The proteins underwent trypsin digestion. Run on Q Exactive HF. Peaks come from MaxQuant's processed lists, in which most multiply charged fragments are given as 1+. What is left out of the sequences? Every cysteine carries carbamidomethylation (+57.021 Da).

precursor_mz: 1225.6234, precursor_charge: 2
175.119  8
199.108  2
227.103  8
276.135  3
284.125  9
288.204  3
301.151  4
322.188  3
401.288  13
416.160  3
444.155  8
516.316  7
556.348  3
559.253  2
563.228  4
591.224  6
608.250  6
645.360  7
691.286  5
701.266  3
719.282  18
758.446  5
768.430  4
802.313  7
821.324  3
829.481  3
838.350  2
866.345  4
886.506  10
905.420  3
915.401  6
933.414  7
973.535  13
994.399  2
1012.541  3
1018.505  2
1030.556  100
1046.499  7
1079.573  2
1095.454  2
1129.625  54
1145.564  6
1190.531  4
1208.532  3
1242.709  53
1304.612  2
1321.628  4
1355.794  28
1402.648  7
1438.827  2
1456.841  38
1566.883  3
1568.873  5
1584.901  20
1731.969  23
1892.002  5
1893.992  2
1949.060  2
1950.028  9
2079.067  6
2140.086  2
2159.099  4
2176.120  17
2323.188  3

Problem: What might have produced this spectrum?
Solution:
* AGFPEGCFQTLLVGSGAIEDILR 99%

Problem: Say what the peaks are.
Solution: y1 175.119, int(PE-CO) 199.108, int(PE) 227.103, b3 276.135, int(PEG) 284.125, y2 288.204, int(VGSG) 301.151, y3 401.288, int(PEGC) 444.155, y4 516.316, b6 559.253, int(PEGCF) 591.224, y5 645.360, a7 691.286, b7 719.282, y6 758.446, y7 829.481, b8 866.345, y8 886.506, y9 973.535, y10-H2O 1012.541, y10 1030.556, b10 1095.454, y11 1129.625, b11-H2O 1190.531, y12 1242.709, b12-NH3 1304.612, b12 1321.628, y13 1355.794, y14-H2O 1438.827, y14 1456.841, y15-H2O 1566.883, y15 1584.901, y16 1731.969, y17 1892.002

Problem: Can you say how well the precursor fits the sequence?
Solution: Calculated m/z 1225.6228 implies an error of +0.4 ppm.

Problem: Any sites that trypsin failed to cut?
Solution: Zero missed sites.

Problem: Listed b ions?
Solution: b3, b6, b7, b8, b10 and b12.